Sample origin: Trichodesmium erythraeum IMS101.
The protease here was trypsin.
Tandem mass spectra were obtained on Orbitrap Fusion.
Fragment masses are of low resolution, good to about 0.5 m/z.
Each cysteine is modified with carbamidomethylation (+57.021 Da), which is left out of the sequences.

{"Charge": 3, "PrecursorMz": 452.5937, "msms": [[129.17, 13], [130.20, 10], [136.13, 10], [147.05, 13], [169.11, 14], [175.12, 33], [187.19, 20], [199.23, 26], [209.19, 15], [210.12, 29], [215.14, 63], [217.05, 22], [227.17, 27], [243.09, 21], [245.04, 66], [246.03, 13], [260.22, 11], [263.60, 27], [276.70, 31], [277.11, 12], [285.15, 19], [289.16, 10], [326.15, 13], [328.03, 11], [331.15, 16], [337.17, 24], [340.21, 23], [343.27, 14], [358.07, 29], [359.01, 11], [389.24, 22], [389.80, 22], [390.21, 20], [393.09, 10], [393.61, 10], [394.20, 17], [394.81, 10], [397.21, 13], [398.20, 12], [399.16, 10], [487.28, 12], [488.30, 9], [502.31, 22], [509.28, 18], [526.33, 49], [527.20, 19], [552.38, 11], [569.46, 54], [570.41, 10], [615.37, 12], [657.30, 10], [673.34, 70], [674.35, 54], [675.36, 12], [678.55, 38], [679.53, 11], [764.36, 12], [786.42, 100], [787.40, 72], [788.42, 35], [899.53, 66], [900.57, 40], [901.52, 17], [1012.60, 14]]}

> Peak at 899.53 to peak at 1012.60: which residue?
Difference 113.07, in line with leucine or isoleucine (L/I) (residue mass 113.08).

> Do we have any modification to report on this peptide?
Negative.

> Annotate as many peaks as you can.
- 175.12: y1
- 187.19: a2
- 215.14: b2
- 276.70: b5-18^2
- 326.15: b3-18
- 337.17: y5^2
- 389.24: y3
- 394.20: y6^2
- 509.28: y4-17
- 526.33: y4
- 527.20: y4 M+1
- 673.34: y5
- 786.42: y6
- 899.53: y7
- 900.57: y7 M+1
- 1012.60: y8

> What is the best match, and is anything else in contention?
VDEIILFHTLR
Posterior probability: 0.99

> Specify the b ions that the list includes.
b2.

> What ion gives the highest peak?
Peak m/z 786.42 -> y6: the last 6 residues (LFHTLR), charge 1+.

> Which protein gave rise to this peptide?
Chaperone protein ClpB (clpB, Q10YU4), residues 796 to 806.